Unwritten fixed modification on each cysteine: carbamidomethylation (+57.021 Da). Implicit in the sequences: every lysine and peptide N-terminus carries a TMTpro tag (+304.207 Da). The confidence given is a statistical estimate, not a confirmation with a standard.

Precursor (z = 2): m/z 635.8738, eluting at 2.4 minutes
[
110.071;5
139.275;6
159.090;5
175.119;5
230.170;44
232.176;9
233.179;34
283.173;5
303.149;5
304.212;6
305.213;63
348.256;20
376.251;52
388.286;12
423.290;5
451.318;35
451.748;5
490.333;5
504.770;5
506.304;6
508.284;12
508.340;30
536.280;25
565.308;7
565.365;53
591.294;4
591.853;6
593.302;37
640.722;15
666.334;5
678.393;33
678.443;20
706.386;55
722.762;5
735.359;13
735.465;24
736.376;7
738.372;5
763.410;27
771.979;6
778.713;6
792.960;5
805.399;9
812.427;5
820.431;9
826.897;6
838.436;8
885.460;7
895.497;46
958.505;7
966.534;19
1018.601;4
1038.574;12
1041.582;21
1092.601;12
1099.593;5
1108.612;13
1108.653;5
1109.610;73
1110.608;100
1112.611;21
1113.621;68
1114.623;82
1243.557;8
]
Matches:
1. ACGLGGK [confident]
Mods: only the fixed ones; Formula: C42[13C]14H97N11[15N]4O15S; Calculated monoisotopic mass: 1269.7360 Da; Precursor error: -2.4 ppm; Share of listed intensity explained: 43%; Bonds covered: 6 of 6; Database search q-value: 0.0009; Order taken from the database: none
Labelled peaks:
[
110.071;5 = n/a
139.275;6 = n/a
159.090;5 = n/a
175.119;5 = n/a
230.170;44 = n/a
232.176;9 = n/a
233.179;34 = n/a
283.173;5 = n/a
303.149;5 = n/a
304.212;6 = n/a
305.213;63 = cleaved tag
348.256;20 = a1
376.251;52 = b1
388.286;12 = n/a
423.290;5 = n/a
451.318;35 = y1
451.748;5 = n/a
490.333;5 = y2-H2O
504.770;5 = n/a
506.304;6 = n/a
508.284;12 = a2
508.340;30 = y2
536.280;25 = b2
565.308;7 = a3
565.365;53 = y3
591.294;4 = n/a
591.853;6 = n/a
593.302;37 = b3
640.722;15 = n/a
666.334;5 = n/a
678.393;33 = a4
678.443;20 = y4
706.386;55 = b4
722.762;5 = n/a
735.359;13 = n/a
735.465;24 = y5
736.376;7 = n/a
738.372;5 = n/a
763.410;27 = b5
771.979;6 = n/a
778.713;6 = n/a
792.960;5 = n/a
805.399;9 = n/a
812.427;5 = n/a
820.431;9 = b6
826.897;6 = n/a
838.436;8 = n/a
885.460;7 = n/a
895.497;46 = y6
958.505;7 = n/a
966.534;19 = n/a
1018.601;4 = n/a
1038.574;12 = n/a
1041.582;21 = n/a
1092.601;12 = n/a
1099.593;5 = n/a
1108.612;13 = n/a
1108.653;5 = n/a
1109.610;73 = n/a
1110.608;100 = n/a
1112.611;21 = n/a
1113.621;68 = n/a
1114.623;82 = n/a
1243.557;8 = n/a
]

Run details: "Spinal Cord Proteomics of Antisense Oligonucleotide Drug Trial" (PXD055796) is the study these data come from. The sample is from Homo sapiens. Experimental condition: run type: fraction series; material: spinal cord tissue; extract: high-pH reversed-phase peptide fraction; fraction: 06. Protease for the digest: trypsin. Recorded with HCD fragmentation (instrument: Orbitrap Astral).